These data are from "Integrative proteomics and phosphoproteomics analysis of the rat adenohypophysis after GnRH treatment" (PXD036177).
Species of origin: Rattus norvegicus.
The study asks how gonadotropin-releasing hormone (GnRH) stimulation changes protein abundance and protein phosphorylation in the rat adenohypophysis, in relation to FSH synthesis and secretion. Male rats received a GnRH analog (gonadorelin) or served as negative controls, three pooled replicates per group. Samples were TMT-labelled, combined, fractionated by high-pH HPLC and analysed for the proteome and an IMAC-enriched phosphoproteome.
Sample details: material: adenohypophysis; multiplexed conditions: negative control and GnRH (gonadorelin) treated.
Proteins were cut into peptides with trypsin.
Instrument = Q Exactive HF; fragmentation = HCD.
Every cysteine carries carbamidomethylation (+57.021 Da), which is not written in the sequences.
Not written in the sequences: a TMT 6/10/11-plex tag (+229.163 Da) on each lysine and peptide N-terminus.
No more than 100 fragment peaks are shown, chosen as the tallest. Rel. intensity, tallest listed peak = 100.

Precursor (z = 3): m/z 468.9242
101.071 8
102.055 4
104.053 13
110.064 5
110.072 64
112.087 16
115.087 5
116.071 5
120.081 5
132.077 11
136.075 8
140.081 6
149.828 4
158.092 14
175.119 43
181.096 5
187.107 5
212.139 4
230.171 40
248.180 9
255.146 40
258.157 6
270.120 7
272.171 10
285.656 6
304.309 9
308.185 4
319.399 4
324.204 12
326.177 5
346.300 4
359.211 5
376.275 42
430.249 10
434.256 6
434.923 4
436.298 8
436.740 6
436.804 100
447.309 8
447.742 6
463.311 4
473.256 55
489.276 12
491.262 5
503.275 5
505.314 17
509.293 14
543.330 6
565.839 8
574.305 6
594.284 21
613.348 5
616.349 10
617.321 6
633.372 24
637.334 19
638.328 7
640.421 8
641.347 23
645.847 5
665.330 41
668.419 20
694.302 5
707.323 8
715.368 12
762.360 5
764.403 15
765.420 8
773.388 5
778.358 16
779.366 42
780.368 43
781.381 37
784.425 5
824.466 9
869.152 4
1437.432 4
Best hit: ENPAMQEK
Confidence: almost certain
Not ruled out: n/a
Precursor error: +1.7 ppm | Explained intensity: 24% | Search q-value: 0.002 | From protein: C-Jun-amino-terminal kinase-interacting protein 4 (Spag9, A0A0G2K6E8) | Location: 544-551 | Observed mass: 1403.751 Da | Residues whose order the peaks leave open: P3-A4
Assignments: y1+ at 376.275, y2+ at 505.314, y3+ at 633.372, y4+ at 764.403, b1+ at 359.211, b2+ at 473.256, b4+ at 641.347, y3-NH3+ at 616.349, y3-H2O++ at 308.185, a4+ at 613.348, immonium Q at 101.071, immonium E at 102.055, immonium M at 104.053, tag ion at 230.171